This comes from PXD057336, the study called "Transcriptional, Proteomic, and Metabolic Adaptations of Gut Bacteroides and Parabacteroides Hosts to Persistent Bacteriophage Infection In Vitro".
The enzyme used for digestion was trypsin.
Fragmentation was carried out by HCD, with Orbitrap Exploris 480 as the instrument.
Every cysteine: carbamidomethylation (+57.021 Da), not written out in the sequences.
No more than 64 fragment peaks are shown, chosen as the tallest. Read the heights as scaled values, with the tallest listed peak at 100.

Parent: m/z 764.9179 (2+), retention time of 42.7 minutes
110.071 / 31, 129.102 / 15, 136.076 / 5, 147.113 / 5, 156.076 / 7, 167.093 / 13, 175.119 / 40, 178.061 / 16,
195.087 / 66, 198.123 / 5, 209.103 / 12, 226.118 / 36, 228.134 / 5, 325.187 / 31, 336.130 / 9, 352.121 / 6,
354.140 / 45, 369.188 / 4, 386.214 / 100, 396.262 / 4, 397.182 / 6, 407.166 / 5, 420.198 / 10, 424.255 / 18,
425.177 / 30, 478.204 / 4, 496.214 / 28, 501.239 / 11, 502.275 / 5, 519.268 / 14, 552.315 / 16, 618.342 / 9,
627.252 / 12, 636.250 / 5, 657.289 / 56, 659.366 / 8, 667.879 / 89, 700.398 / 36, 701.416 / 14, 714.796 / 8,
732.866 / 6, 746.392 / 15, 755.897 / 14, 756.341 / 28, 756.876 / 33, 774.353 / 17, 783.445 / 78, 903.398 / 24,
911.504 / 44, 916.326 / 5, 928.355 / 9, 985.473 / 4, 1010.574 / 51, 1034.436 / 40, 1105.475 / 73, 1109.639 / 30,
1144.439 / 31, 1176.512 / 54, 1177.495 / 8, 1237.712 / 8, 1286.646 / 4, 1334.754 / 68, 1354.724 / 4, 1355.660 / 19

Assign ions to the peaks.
{"175.119": "y1 +R", "502.275": "y4 +QQA", "783.445": "y7 +PAI", "911.504": "y8 +Q", "1010.574": "y9 +V", "1109.639": "y10 +V", "1334.754": "y12 +PQ", "667.879": "y12++", "195.087": "b2 +GH", "420.198": "b4 +PQ", "519.268": "b5 +V", "746.392": "b7 +VQ", "1354.724": "b13", "659.366": "y12-NH3++", "167.093": "a2", "325.187": "int(PQV)", "424.255": "int(PQVV)", "552.315": "int(PQVVQ)", "110.071": "imm H"}

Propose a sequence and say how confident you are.
GHPQVVQPAIQQAR 99%
Probably co-isolated: TDHAAMECIDPNR, charge 2, m/z 765.33; its peaks: b3 354.140, y3 386.214, b4 425.177, b5 496.214, y4 501.239, b6 627.252, y6 774.353, y7 903.398, b8 916.326, y8 1034.436, y9 1105.475, b10 1144.439, y10 1176.512